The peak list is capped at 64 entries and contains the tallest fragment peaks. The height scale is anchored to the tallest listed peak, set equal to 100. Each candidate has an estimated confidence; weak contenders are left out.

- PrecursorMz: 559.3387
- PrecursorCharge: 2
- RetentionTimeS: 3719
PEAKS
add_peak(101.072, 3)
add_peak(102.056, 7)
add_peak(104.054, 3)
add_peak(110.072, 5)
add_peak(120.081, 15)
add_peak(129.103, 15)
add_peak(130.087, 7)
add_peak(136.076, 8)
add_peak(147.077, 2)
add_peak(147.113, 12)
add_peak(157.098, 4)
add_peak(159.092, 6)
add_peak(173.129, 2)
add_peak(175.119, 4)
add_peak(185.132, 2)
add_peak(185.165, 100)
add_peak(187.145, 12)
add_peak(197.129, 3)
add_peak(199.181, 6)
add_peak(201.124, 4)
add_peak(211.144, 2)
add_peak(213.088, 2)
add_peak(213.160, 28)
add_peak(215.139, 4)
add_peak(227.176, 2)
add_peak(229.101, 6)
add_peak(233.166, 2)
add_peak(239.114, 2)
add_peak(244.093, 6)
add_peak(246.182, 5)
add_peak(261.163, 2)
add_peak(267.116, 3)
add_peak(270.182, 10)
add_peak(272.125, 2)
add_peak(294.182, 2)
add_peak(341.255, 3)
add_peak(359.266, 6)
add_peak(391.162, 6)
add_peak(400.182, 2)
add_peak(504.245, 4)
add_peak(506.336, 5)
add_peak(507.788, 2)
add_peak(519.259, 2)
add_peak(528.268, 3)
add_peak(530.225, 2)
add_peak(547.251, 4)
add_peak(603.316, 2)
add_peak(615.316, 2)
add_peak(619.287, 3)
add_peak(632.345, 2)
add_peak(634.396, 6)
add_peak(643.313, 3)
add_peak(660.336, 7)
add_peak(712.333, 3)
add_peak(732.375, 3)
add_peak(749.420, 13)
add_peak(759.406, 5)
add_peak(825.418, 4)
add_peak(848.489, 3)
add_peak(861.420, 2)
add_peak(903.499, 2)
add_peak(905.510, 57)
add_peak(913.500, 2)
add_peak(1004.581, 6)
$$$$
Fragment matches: {"y1 +K": 147.11, "y2 +V": 246.18, "y3 +L": 359.27, "y4 +F": 506.34, "y5 +Q": 634.40, "y6 +D": 749.42, "y7 +V": 848.49, "y8 +G": 905.51, "y9 +V": 1004.58, "b2 +LV": 213.16, "b3 +G": 270.18, "b7": 759.41, "y1-18": 129.10, "y1-17": 130.09, "y3-18": 341.26, "a2": 185.17, "VG internal": 157.10, "FL-28 internal": 233.17, "DQ internal": 244.09, "FL internal": 261.16, "GVD internal": 272.13, "DQF internal": 391.16, "GVDQ internal": 400.18, "DQFL internal": 504.25, "imm Q": 101.07, "imm F": 120.08}
Match: LVGVDQFLVK 99%
Elemental formula: C53H88N12O14
Intensity explained: 71%
Bond coverage: 9 of 9
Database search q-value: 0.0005
Protein: Elongation factor 2 (EEF2, P13639)
Order not fixed by the main ion series: none

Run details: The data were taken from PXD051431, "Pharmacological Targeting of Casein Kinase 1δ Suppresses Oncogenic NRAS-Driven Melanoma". Material from Homo sapiens was analysed. The study asks how oncogenic NRAS Q61 mutants are stabilised in melanoma and identifies CK1δ and the deubiquitinase USP46 as regulators. Tandem affinity purification coupled to mass spectrometry was used to find interactors of FLAG-S-tagged NRAS Q61R and USP46, compared with an empty vector control, in melanoma cells. Conditions of this sample: strain: SK-MEL-103; material: cells; treatment: bait: FLAG-S-NRAS Q61R; extract: tandem affinity purification (anti-FLAG then S-protein). The sample was digested using trypsin. Measured on Q Exactive (HCD).